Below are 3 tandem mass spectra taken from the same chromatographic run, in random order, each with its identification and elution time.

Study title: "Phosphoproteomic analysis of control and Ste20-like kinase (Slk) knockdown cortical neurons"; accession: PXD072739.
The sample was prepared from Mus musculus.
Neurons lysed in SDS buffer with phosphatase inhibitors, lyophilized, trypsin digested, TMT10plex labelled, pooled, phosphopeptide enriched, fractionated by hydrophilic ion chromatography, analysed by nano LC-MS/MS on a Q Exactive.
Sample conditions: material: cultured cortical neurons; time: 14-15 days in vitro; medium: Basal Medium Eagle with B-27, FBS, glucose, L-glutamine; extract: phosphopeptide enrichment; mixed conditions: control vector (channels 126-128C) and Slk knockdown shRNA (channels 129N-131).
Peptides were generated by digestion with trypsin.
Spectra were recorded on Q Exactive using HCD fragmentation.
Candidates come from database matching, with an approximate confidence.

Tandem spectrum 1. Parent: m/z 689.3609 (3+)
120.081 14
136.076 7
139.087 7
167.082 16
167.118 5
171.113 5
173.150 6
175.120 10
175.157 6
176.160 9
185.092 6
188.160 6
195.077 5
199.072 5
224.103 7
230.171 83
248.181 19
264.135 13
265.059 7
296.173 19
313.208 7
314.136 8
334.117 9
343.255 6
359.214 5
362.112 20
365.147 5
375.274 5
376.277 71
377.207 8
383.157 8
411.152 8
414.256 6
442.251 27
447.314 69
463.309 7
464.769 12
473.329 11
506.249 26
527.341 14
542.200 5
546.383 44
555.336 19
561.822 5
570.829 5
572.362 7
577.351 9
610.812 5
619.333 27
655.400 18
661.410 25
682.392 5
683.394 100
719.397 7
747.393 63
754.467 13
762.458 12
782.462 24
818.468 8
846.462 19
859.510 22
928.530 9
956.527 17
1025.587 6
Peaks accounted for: {"376.277": "y1", "447.314": "y2", "546.383": "y3", "661.410": "y4", "762.458": "y5", "859.510": "y6", "610.812": "y9^2", "377.207": "b1", "506.249": "b2", "619.333": "b3", "747.393": "b4", "846.462": "b5", "928.530": "y7-98", "464.769": "y7-98^2", "1025.587": "y8-98", "561.822": "y9-98^2", "442.251": "b2-64", "555.336": "b3-64", "683.394": "b4-64", "782.462": "b5-64", "719.397": "a4", "818.468": "a5", "314.136": "internal-PTD", "362.112": "internal-PPS[Phospho]", "230.171": "intact tag"}
Likeliest peptide: [TMT6plex]-M[Oxidation]EIQVPPS[Phospho]PTDVAK[TMT6plex] (confidence 99%)
Elution time: 100.7 minutes

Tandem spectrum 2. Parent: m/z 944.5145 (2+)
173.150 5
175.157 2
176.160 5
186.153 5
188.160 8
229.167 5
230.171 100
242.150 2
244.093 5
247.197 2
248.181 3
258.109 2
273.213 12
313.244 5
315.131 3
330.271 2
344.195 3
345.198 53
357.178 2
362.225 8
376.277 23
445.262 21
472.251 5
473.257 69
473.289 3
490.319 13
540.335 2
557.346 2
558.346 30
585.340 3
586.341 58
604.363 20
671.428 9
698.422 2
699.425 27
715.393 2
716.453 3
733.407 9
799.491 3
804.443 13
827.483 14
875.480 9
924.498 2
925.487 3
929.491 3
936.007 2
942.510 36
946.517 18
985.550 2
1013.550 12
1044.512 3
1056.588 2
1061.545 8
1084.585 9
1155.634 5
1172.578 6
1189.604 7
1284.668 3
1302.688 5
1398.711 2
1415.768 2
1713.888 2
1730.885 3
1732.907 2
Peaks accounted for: {"376.277": "y1", "490.319": "y2", "604.363": "y3", "733.407": "y4", "804.443": "y5", "875.480": "y6", "946.517": "y7", "1061.545": "y8", "1189.604": "y9", "1302.688": "y10", "1415.768": "y11", "345.198": "b1", "473.257": "b2", "586.341": "b3", "699.425": "b4", "827.483": "b5", "942.510": "b6", "1013.550": "b7", "1084.585": "b8", "1284.668": "b10", "1398.711": "b11", "473.289": "y2-17", "715.393": "y4-18", "929.491": "y7-17", "1044.512": "y8-17", "1172.578": "y9-17", "924.498": "b6-18", "925.487": "b6-17", "445.262": "a2", "558.346": "a3", "671.428": "a4", "799.491": "a5", "985.550": "a7", "1056.588": "a8", "936.007": "precursor-17^2", "242.150": "internal-QL", "244.093": "internal-QD", "258.109": "internal-DAA", "315.131": "internal-QDA", "357.178": "internal-IQD", "230.171": "intact tag"}
Likeliest peptide: [TMT6plex]-DQLIQDAAAENNK[TMT6plex] (confidence 99%)
Elution time: 88.3 minutes

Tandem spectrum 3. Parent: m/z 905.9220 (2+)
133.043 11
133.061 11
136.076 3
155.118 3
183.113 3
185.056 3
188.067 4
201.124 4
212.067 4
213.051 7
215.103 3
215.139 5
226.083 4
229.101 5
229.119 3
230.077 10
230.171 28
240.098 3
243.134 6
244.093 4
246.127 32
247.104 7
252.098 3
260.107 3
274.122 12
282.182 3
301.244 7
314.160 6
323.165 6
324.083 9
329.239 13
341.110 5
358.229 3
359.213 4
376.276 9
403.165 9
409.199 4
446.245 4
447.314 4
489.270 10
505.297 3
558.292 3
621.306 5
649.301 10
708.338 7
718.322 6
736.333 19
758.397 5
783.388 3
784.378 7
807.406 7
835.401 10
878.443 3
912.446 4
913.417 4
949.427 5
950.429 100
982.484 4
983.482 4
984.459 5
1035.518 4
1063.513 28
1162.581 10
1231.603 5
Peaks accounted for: {"133.061": "y1", "247.104": "y2", "329.239": "b1", "489.270": "b2", "649.301": "b3", "736.333": "b4", "835.401": "b5", "950.429": "b6", "1063.513": "b7", "1162.581": "b8", "230.077": "y2-17", "718.322": "b4-18", "301.244": "a1", "621.306": "a3", "708.338": "a4", "807.406": "a5", "1035.518": "a7", "201.124": "internal-DL-28", "215.103": "internal-VD", "215.139": "internal-LE-28", "226.083": "internal-EN-18", "229.119": "internal-DL", "243.134": "internal-LE", "244.093": "internal-EN", "246.127": "internal-C[Carbamidomethyl]L-28", "260.107": "internal-VC[Carbamidomethyl]", "274.122": "internal-C[Carbamidomethyl]L", "403.165": "internal-C[Carbamidomethyl]LE", "133.043": "immonium C(cam)", "230.171": "intact tag"}
Likeliest peptide: [TMT6plex]-VC[Carbamidomethyl]C[Carbamidomethyl]SVDLVC[Carbamidomethyl]LENN (confidence 99%)
Elution time: 107.5 minutes